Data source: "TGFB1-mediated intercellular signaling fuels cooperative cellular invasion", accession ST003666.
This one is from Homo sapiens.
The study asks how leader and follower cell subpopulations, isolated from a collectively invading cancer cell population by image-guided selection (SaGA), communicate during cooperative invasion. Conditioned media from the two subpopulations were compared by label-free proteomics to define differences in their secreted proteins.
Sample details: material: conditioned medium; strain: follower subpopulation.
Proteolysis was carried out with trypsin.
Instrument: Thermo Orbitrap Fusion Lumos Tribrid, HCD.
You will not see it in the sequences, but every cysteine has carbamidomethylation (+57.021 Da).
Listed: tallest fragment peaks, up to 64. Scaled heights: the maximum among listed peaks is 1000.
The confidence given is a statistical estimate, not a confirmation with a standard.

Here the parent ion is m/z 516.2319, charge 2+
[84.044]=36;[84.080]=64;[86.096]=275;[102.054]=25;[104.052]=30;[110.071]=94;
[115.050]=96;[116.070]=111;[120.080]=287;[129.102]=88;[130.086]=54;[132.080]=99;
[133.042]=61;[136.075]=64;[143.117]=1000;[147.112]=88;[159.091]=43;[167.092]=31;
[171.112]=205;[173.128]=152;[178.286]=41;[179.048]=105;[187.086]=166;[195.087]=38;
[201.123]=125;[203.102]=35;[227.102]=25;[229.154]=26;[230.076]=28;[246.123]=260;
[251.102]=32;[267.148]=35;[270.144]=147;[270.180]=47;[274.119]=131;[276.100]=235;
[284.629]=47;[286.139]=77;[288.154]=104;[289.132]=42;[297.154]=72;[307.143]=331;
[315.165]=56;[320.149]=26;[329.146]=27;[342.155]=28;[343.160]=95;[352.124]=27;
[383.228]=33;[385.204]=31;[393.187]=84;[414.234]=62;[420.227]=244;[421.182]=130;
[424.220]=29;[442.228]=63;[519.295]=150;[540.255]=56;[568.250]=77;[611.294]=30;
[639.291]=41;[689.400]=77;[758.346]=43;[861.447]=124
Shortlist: no peptide assigned